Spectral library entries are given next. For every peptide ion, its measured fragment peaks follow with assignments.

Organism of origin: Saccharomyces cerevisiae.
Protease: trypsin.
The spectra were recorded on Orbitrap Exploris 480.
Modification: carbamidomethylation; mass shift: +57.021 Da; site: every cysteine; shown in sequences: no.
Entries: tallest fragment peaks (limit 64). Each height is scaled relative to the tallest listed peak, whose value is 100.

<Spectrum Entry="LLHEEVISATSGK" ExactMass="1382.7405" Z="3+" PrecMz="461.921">
<mz_array>110.072 129.102 130.086 131.082 136.076 147.113 149.045 159.077 167.056 171.077 186.124 187.107 199.181 201.122 204.134 213.125 242.114 251.151 259.091 260.124 266.640 267.109 273.155 291.166 302.348 329.146 338.688 341.017 346.224 347.199 359.028 364.233 368.158 374.204 378.141 380.194 386.167 392.214 396.153 404.178 429.088 445.123 445.239 467.222 493.278 495.222 509.237 532.272 537.231 550.283 580.306 594.326 604.315 608.305 622.319 636.298 645.363 663.370 676.378 693.395 703.378 721.387 834.470 1419.834</mz_array>
<intensity_array>17.9 15.6 4.0 14.2 2.6 9.6 3.2 7.7 3.5 3.5 6.0 3.7 4.5 3.4 21.6 8.4 3.2 5.1 2.9 3.4 7.8 13.9 2.5 34.2 3.9 4.1 2.8 10.4 3.0 11.1 46.5 14.1 3.4 5.3 8.7 4.5 3.1 37.6 8.5 2.6 21.8 2.6 3.9 3.1 12.8 8.7 10.2 15.2 5.4 100.0 3.4 7.6 3.9 16.6 56.5 3.4 2.8 15.8 5.2 14.6 4.1 67.5 3.3 2.8</intensity_array>
<assignment>"immonium H" "y1-18" "y1-17" "internal SA-28" "" "y1" "" "internal SA" "" "" "y2-18" "y2-17" "a2" "internal IS" "y2" "" "internal SAT-18" "internal LH" "internal EE" "internal SAT" "y6-18^2" "internal HE" "y3-18" "y3" "" "" "" "" "b3-18" "" "" "b3" "" "y4-18" "internal HEE-18" "internal LHE" "" "y4" "internal HEE" "" "" "" "y5-18" "" "b4" "internal HEEV" "internal LHEE" "y6-18" "" "y6" "" "a5" "" "" "b5" "" "y7-18" "y7" "" "a6" "b6-18" "b6" "b7" ""</assignment>
</Spectrum>
Confidence: almost certain

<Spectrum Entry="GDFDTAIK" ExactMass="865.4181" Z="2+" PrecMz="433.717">
<mz_array>101.071 110.072 113.072 120.081 125.245 127.051 129.102 130.086 134.032 136.076 145.061 147.113 173.056 235.107 260.197 270.109 288.119 302.335 302.370 331.235 483.222 527.337 547.310 694.376</mz_array>
<intensity_array>13.7 18.7 8.8 100.0 7.9 58.4 22.7 24.7 8.4 15.5 25.5 28.0 19.1 23.7 18.1 14.4 10.3 16.8 23.1 13.8 11.3 11.3 40.9 33.9</intensity_array>
<assignment>"" "" "" "immonium F" "" "" "y1-18" "y1-17" "" "" "a2" "y1" "b2" "" "y2" "internal DTA-18" "internal DTA" "" "" "y3" "" "" "y5" "y6"</assignment>
</Spectrum>
Confidence: almost certain

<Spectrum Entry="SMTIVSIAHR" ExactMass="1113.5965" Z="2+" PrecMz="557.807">
<mz_array>129.102 143.082 150.347 175.120 187.145 191.085 215.140 219.081 302.119 302.334 302.377 320.128 383.217 415.202 496.295 568.760 583.331 682.398 795.484 896.526</mz_array>
<intensity_array>8.9 20.9 7.3 18.6 20.2 38.8 9.9 33.1 39.4 23.7 13.5 25.8 10.1 11.6 11.6 9.3 61.9 100.0 33.5 44.9</intensity_array>
<assignment>"" "" "" "y1" "internal TI-28" "a2" "internal TI" "b2" "b3-18" "" "" "b3" "y3" "b4-18" "y4" "" "y5" "y6" "y7" "y8"</assignment>
</Spectrum>
Confidence: almost certain